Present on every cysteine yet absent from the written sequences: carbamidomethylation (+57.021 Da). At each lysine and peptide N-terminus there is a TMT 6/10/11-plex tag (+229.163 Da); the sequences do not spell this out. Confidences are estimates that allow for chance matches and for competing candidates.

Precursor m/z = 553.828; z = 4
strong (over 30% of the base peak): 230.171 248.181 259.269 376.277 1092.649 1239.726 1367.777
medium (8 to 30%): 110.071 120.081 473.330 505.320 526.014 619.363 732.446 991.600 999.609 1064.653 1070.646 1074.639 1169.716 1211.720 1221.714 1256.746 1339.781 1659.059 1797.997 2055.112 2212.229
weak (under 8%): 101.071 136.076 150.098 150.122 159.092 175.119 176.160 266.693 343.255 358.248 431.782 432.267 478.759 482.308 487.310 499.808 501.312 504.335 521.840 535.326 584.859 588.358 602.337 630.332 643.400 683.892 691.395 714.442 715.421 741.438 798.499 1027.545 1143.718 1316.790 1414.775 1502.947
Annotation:
376.277  y1
505.320  y2
619.363  y3
732.446  y4
1221.714  y8
358.248  b2++
431.782  b3++
991.600  b4
1092.649  b5
1239.726  b6
1367.777  b7
487.310  y2-H2O
602.337  y3-NH3
714.442  y4-H2O
715.421  y4-NH3
1074.639  b5-H2O
1064.653  a5
1211.720  a6
1339.781  a7
101.071  Q immonium
120.081  F immonium
230.171  whole tag
Likeliest peptide: KQFETFQILNEK (firm)
Mods: only the fixed ones
Calculated monoisotopic mass: 2211.2872 Da
Share of listed intensity explained: 54%
Backbone bonds with an ion: 10 of 11
Protein: Pyruvate dehydrogenase E1 component subunit alpha (pdhA, P21881)
Residues: 21-32
Protein's organism: Bacillus subtilis
Observed mass: 2211.283 Da

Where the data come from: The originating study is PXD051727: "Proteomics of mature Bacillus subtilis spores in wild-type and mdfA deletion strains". Sample origin: Bacillus subtilis PY79. Recorded for this sample: strain: PY79; material: mature spores; extract: high pH reversed-phase peptide fraction; fraction: 7. Cleavage enzyme: trypsin. The data come from Orbitrap Fusion.